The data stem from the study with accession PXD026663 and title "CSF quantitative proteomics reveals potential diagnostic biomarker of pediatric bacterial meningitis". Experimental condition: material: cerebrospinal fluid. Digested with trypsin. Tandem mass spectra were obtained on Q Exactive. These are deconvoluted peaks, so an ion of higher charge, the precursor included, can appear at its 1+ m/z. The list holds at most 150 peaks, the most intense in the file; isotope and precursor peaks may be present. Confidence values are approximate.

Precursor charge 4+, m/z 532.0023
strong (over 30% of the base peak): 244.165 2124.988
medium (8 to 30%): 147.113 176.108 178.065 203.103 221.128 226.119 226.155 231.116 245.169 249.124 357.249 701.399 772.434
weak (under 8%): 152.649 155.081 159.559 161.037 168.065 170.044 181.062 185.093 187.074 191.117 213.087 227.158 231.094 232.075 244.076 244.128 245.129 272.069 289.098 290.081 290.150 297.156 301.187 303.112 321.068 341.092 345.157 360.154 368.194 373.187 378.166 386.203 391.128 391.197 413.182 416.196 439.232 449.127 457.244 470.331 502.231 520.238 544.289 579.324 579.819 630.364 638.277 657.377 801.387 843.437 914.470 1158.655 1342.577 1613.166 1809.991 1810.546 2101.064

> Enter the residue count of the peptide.
Length: 19 residues.

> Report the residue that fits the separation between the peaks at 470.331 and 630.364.
Gap 160.033: cysteine (C) with carbamidomethylation, residue mass 160.031.

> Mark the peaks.
147.113 → y(1)
244.165 → y(2)
357.249 → y(3)
470.331 → y(4)
630.364 → y(5)
701.399 → y(6)
772.434 → y(7)
579.324 → y(11)++
290.150 → b(3)
391.197 → b(4)
520.238 → b(5)
226.155 → y(2)-H2O
373.187 → b(4)-H2O
502.231 → b(5)-H2O
2124.988 → p
221.128 → int. FT-CO
232.075 → int. AC[Carbamidomethyl]
244.128 → int. DK
249.124 → int. FT
272.069 → int. EC[Carbamidomethyl]-H2O
289.098 → int. C[Carbamidomethyl]Q
290.081 → int. EC[Carbamidomethyl]
303.112 → int. AAC[Carbamidomethyl]
321.068 → int. C[Carbamidomethyl]C[Carbamidomethyl]
345.157 → int. AC[Carbamidomethyl]L
360.154 → int. FTE-H2O
378.166 → int. FTE
386.203 → int. AADK
391.128 → int. TEC[Carbamidomethyl]
416.196 → int. AAC[Carbamidomethyl]L
449.127 → int. C[Carbamidomethyl]C[Carbamidomethyl]Q
227.158 → y(2)-H2O isotope
245.129 → int. DK isotope
245.169 → y(2) isotope

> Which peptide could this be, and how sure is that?
AAFTEC[Carbamidomethyl]C[Carbamidomethyl]QAADKAAC[Carbamidomethyl]LLPK
Certainty: 99%

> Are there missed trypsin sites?
Total missed: 1 (after K12).

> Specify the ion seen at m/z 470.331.
m/z 470.331 represents y(4), namely the last 4 residues (LLPK), charge 1+.